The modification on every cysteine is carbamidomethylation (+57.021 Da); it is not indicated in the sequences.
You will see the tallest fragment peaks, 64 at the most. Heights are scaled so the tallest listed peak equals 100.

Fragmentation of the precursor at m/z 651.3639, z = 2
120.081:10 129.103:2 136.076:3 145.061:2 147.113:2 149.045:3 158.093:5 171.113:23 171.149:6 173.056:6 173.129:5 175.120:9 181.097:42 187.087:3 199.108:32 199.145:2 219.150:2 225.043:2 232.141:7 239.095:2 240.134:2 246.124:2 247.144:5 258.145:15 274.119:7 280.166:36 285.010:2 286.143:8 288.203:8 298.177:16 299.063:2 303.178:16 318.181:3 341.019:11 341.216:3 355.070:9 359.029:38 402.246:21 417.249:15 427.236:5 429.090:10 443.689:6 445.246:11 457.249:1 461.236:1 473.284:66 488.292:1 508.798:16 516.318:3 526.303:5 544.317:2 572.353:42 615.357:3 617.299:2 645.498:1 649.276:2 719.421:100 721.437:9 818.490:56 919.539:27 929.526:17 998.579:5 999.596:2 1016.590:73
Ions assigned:
* 719.421 = y7
* 1016.590 = y10
* 473.284 = y5
* 818.490 = y8
* 181.097 = int(PT-H2O)
* 572.353 = y6
* 280.166 = int(PTV-H2O)
* 199.108 = int(PT)
* 919.539 = y9
* 171.113 = int(GI)
* 402.246 = y4
* 298.177 = int(PTV)
* 303.178 = y3
* 508.798 = y10^2
* 258.145 = a3
* 417.249 = int(VFVA)
* 445.246 = int(PTVF)
* 120.081 = F immonium
* 175.120 = y1
* 286.143 = b3
* 232.141 = y2
* 173.056 = b2
* 158.093 = y1-NH3
* 247.144 = int(VF)
* 998.579 = y10-H2O
* 341.216 = int(VAVA)
* 318.181 = int(FVA)
* 219.150 = int(VF-CO)
* 544.317 = int(PTVFV)
* 145.061 = a2
Peptide matches:
- DGIPTVFVAVAGR | 99%
Calculated monoisotopic mass: 1300.7139 Da
Precursor mass error: -0.5 ppm
Matched intensity: 79%
Bonds covered: 11 of 12

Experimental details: Origin (species): Homo sapiens. The technique used to fragment the peptides was HCD.